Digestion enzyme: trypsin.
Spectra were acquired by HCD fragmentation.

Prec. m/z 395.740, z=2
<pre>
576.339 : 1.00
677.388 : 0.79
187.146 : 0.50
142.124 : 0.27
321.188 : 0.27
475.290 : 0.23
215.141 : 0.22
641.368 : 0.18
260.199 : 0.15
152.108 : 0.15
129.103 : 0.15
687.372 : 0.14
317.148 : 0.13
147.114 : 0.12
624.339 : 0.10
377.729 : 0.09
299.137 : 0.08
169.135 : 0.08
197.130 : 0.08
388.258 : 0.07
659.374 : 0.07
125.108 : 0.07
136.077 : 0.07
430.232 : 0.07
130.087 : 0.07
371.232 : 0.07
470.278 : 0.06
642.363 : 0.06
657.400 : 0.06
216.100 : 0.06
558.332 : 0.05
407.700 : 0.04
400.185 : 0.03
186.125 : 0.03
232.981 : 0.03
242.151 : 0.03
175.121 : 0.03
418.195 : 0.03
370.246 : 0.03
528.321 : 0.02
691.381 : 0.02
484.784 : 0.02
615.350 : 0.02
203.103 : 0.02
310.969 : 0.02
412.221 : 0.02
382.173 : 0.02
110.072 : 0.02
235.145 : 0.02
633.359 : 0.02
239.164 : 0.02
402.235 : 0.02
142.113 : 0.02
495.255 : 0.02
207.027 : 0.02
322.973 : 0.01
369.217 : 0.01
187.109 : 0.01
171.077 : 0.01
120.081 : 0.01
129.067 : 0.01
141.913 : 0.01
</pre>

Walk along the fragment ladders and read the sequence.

The 2+ precursor ion, m/z 395.740, has neutral mass 789.465 Da.

y fragments, read from the C-terminus, starting with one water and one proton (19.018):
y1 147.114: +128.096 = K
y2 260.199: +113.085 = L/I
y3 388.258: +128.059 = Q
y4 475.290: +87.032 = S
y5 576.339: +101.049 = T
y6 677.388: +101.049 = T
MH+ - last y ion: 113.08 = L/I

The matched sequence, LTTSQLK, has a theoretical mass of 789.460 Da. The ladders do not distinguish L from I.

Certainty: 0.99
Ion assignments:
129.103: y1-H2O+
130.087: y1-NH3+
147.114: y1+
187.146: a2+
197.130: b2-H2O+
203.103: int(TT)
215.141: b2+
216.100: int(SQ)
242.151: int(QL)
260.199: y2+
299.137: int(TSQ-H2O)
317.148: int(TSQ)
370.246: y3-H2O+
371.232: y3-NH3+
388.258: y3+
418.195: int(TTSQ)
430.232: int(TSQL)
475.290: y4+
558.332: y5-H2O+
576.339: y5+
659.374: y6-H2O+
677.388: y6+